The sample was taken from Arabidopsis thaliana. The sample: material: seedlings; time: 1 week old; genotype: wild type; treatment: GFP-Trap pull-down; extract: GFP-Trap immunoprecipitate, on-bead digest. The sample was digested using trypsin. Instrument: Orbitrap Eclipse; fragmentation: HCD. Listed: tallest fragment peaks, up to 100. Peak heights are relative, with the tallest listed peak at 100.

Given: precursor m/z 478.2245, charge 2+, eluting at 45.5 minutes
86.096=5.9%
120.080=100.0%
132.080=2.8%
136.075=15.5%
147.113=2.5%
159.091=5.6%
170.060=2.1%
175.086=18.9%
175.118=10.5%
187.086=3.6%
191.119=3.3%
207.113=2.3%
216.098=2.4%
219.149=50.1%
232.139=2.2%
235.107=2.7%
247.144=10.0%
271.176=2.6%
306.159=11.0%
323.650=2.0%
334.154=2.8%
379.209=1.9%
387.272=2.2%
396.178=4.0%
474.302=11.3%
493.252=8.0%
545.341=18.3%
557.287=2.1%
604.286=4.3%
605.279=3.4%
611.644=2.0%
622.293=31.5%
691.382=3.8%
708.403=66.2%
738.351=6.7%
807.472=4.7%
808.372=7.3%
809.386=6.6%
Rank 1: FWENFGR [high, 99%]
Modified residues: none
Calculated mass: 954.4348 Da
Mass error: -0.4 ppm
Explained intensity: 43%
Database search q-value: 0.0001
Order taken from the database: none
Matched peaks: 120.080: Imm-F; 622.293: y5; 306.159: a2; 175.118: y1; 493.252: y4; 808.372: y6; 159.091: Imm-W; 604.286: y5-H2O; 396.178: y6-NH3²⁺; 334.154: b2; 232.139: y2; 379.209: y3